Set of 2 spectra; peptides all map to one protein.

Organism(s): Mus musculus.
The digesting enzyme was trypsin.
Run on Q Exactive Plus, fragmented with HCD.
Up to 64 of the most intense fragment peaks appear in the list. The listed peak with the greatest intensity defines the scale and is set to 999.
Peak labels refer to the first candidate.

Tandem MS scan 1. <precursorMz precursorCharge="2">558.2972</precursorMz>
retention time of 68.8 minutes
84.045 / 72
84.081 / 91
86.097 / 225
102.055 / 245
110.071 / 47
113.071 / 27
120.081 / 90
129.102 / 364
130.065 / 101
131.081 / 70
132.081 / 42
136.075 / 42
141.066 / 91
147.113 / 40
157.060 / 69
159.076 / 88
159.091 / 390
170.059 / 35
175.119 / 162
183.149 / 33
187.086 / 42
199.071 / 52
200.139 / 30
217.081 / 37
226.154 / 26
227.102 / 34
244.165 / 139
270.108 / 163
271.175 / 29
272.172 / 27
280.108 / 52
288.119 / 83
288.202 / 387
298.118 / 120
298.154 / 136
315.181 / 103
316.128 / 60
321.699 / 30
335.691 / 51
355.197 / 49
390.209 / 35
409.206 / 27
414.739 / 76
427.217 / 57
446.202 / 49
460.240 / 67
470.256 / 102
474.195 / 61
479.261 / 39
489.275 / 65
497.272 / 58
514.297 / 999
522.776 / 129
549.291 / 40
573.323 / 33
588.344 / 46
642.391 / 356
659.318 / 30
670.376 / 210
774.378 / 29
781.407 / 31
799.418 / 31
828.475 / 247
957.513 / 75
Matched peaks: 175.119 is y1 +R | 288.202 is y2 +I | 514.297 is y4 +PE | 642.391 is y5 +K | 321.699 is y5++ | 828.475 is y6 +W | 414.739 is y6++ | 957.513 is y7 +E | 479.261 is y7++ | 522.776 is y8++ +S | 159.076 is b2 +AS | 288.119 is b3 +E | 474.195 is b4 +W | 271.175 is y2-NH3 | 497.272 is y4-NH3 | 470.256 is y7-H2O++ | 141.066 is b2-H2O | 270.108 is b3-H2O | 131.081 is a2 | 446.202 is a4 | 549.291 is prec-H2O++ | 199.071 is internal SE-H2O | 217.081 is internal SE | 226.154 is internal KP | 227.102 is internal PE | 298.118 is internal EW-H2O | 315.181 is internal WK | 316.128 is internal EW | 355.197 is internal KPE | 84.045 is imm(E-H2O) | 84.081 is imm(K-NH3) | 86.097 is imm(L/I) | 102.055 is imm(E) | 159.091 is imm(W)
Suggested sequence: ASEWKPEIR, very strong

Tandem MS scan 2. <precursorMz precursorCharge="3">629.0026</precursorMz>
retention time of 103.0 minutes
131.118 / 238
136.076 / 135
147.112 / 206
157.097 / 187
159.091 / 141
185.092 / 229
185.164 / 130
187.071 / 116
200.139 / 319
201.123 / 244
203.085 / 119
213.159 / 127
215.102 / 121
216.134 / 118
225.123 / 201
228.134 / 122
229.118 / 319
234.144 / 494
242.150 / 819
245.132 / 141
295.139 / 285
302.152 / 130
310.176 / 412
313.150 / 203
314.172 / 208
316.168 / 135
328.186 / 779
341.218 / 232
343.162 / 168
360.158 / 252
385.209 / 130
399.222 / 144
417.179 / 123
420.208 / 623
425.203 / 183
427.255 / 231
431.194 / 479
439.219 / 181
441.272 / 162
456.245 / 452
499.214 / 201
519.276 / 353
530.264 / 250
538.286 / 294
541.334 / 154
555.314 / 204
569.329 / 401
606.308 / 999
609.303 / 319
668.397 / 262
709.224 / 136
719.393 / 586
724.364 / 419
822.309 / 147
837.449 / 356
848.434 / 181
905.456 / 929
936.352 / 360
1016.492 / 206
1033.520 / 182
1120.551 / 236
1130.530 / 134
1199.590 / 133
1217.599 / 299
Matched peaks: 147.112 is y1 +K | 234.144 is y2 +S | 420.208 is y4 +GE | 519.276 is y5 +V | 606.308 is y6 +S | 719.393 is y7 +I | 848.434 is y8 +E | 905.456 is y9 +G | 1033.520 is y10 +Q | 1120.551 is y11 +S | 1217.599 is y12 +P | 609.303 is y12++ | 242.150 is b2 +LQ | 341.218 is b3 +V | 456.245 is b4 +D | 569.329 is b5 +I | 668.397 is b6 +V | 216.134 is y2-H2O | 1016.492 is y10-NH3 | 1199.590 is y12-H2O | 225.123 is b2-NH3 | 439.219 is b4-NH3 | 541.334 is a5 | 157.097 is internal VG | 185.092 is internal PS | 185.164 is internal IV-CO | 187.071 is internal GE | 200.139 is internal QV-CO | 201.123 is internal IS | 213.159 is internal IV | 215.102 is internal VD | 228.134 is internal QV | 229.118 is internal DI | 295.139 is internal PSQ-H2O | 313.150 is internal PSQ | 328.186 is internal VDI | 343.162 is internal QVD | 427.255 is internal VDIV | 499.214 is internal PSQGE
Suggested sequence: LQVDIVPSQGEISVGESK, very strong

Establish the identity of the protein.
Neural cell adhesion molecule 1 (Ncam1, P13595).

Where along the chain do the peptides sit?
LQVDIVPSQGEISVGESK (20-37), ASEWKPEIR (643-651).

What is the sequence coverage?
27 of 1115 residues; coverage 2%.